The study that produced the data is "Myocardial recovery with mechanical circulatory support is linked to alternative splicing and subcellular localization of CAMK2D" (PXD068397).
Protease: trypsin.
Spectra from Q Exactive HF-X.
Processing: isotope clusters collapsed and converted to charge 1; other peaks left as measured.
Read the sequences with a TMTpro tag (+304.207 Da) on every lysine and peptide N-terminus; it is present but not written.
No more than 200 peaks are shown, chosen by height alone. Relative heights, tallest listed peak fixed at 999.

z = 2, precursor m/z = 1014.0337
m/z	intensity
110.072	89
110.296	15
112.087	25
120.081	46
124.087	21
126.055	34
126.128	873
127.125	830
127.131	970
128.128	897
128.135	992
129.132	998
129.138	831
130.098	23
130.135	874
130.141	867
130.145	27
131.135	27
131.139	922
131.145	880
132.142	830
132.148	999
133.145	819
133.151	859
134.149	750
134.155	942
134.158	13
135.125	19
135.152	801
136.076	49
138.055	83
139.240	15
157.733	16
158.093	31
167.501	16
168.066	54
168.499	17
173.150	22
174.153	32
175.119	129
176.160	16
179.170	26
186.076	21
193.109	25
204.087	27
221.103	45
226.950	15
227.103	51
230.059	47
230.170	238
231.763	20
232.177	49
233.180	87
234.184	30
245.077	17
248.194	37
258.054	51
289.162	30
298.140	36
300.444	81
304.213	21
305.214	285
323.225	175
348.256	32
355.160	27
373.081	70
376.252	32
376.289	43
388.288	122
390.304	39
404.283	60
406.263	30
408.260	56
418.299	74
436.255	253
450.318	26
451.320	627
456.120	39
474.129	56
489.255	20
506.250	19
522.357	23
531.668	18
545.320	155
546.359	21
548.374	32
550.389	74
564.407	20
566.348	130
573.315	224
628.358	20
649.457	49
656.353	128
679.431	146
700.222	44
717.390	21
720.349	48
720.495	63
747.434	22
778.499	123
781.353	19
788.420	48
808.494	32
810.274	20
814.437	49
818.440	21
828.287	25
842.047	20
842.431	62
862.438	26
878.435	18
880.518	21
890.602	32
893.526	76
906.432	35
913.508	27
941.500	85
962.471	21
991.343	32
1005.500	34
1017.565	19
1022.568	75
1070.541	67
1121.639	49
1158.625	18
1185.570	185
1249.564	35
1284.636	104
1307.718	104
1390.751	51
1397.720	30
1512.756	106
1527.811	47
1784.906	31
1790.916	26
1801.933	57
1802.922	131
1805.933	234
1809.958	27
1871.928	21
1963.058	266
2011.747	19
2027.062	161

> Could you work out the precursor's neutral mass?
Applying (m/z − 1.00728) × 2 yields 2026.053 Da.

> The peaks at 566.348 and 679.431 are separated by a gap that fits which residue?
The step is 113.083; leucine or isoleucine (L/I) has residue mass 113.084 and matches it.

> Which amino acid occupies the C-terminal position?
Lysine (K).

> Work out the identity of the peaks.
{"451.320": "y1 +K", "566.348": "y2 +D", "679.431": "y3 +L", "778.499": "y4 +V", "893.526": "y5 +D", "1022.568": "y6 +E", "1121.639": "y7 +V", "1307.718": "y8 +W", "436.255": "b1 +M", "573.315": "b2 +H", "720.349": "b3 +M(+15.99)", "906.432": "b4 +W", "1005.500": "b5 +V", "1249.564": "b7 +ED", "1390.751": "y9-CH4SO", "1527.811": "y10-CH4SO", "656.353": "b3-CH4SO", "842.431": "b4-CH4SO", "941.500": "b5-CH4SO", "1070.541": "b6-CH4SO", "1185.570": "b7-CH4SO", "1284.636": "b8-CH4SO", "1397.720": "b9-CH4SO", "1512.756": "b10-CH4SO", "408.260": "a1", "545.320": "a2", "878.435": "a4", "2027.062": "precursor", "110.072": "imm. H", "305.214": "tag ion", "126.128": "reporter", "127.125": "reporter", "127.131": "reporter", "128.128": "reporter", "128.135": "reporter", "129.132": "reporter", "129.138": "reporter", "130.135": "reporter", "130.141": "reporter", "130.145": "reporter", "131.135": "reporter", "131.139": "reporter", "131.145": "reporter", "132.142": "reporter", "132.148": "reporter", "133.145": "reporter", "133.151": "reporter", "134.149": "reporter", "134.155": "reporter", "134.158": "reporter", "135.152": "reporter"}

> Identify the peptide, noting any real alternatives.
MHM(+15.99)WVEDVLDK - 0.99